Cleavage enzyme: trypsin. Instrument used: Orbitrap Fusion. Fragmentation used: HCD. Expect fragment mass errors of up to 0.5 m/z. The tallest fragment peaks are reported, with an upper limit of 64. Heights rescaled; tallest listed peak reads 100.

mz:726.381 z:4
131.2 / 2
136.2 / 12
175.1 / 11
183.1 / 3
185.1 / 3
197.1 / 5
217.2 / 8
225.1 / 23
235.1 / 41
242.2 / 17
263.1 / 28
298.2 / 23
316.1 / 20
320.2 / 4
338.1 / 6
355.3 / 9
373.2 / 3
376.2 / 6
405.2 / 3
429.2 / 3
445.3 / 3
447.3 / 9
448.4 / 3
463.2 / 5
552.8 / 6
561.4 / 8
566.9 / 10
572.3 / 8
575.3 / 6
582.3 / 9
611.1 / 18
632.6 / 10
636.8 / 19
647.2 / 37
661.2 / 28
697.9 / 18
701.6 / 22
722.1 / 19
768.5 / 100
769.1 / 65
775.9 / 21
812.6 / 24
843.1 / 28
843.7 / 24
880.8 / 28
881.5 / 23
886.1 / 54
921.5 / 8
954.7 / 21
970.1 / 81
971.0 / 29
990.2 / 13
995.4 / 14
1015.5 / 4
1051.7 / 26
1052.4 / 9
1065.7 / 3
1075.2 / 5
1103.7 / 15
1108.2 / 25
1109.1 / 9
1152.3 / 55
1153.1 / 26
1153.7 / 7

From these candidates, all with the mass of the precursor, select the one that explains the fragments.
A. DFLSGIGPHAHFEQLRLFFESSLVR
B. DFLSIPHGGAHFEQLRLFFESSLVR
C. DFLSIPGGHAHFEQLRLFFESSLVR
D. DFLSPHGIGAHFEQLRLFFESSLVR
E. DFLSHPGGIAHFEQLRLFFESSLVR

E

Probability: 0.99
Peak assignments: y1+ 175.1 | y5+ 561.4 | y13++ 812.6 | y14++ 886.1 | y15++ 954.7 | y15+++ 636.8 | y16++ 990.2 | y18++ 1075.2 | y19++ 1103.7 | y20++ 1152.3 | b2+ 263.1 | b3+ 376.2 | b4+ 463.2 | b10+ 995.4 | b11++ 566.9 | b14++ 769.1 | b4-H2O+ 445.3 | b5-H2O+ 582.3 | a2+ 235.1 | a5+ 572.3 | precursor-H2O++++ 722.1